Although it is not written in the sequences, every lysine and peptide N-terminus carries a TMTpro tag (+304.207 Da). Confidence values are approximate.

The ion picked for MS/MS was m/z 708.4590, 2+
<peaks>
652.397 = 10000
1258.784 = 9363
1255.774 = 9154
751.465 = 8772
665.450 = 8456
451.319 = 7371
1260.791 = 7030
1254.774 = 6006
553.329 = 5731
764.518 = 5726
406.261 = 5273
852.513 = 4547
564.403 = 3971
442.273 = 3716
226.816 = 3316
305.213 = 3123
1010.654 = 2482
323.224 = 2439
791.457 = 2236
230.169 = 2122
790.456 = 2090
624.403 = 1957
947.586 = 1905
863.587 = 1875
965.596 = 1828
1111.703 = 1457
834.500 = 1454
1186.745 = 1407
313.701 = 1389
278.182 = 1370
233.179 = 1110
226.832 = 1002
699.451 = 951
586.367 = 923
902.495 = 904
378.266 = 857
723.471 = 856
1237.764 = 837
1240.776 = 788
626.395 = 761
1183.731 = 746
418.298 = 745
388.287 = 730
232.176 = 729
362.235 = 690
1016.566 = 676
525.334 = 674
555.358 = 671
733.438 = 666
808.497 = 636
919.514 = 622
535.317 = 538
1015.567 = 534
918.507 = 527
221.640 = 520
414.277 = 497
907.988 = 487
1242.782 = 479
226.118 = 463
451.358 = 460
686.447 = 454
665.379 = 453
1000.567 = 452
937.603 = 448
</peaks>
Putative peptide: TFVVTLK (high, 99%)
Precursor error: -0.7 ppm; Explained intensity: 52%; Bonds covered: 6 of 6; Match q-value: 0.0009; Protein: Large ribosomal subunit protein uL30 (rpmD, Q6MJ30); Organism: Bdellovibrio bacteriovorus; Neutral mass: 1414.903 Da
Fragment assignments:
m/z 652.40: b3
m/z 751.47: b4
m/z 665.45: y3
m/z 451.32: y1
m/z 553.33: b2
m/z 764.52: y4
m/z 406.26: b1
m/z 852.51: b5
m/z 564.40: y2
m/z 305.21: intact tag
m/z 1010.65: y6
m/z 624.40: a3
m/z 947.59: b6-H2O
m/z 863.59: y5
m/z 965.60: b6
m/z 834.50: b5-H2O
m/z 699.45: parent-H2O++
m/z 378.27: a1
m/z 723.47: a4
m/z 525.33: a2
m/z 535.32: b2-H2O
m/z 937.60: a6

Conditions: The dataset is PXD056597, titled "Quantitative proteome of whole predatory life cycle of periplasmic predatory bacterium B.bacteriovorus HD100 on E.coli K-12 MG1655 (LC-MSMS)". This one is from Bdellovibrio bacteriovorus HD100. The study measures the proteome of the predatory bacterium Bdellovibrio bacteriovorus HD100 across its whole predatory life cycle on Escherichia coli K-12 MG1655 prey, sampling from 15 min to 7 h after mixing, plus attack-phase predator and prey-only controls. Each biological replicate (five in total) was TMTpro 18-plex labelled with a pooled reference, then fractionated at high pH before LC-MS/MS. The sample: strain: HD100 and K-12 MG1655; material: cell pellet; genotype: wild type; medium: Ca/HEPES buffer. Peptides were produced with trypsin as the protease. The mass spectrometer was Orbitrap Fusion Lumos.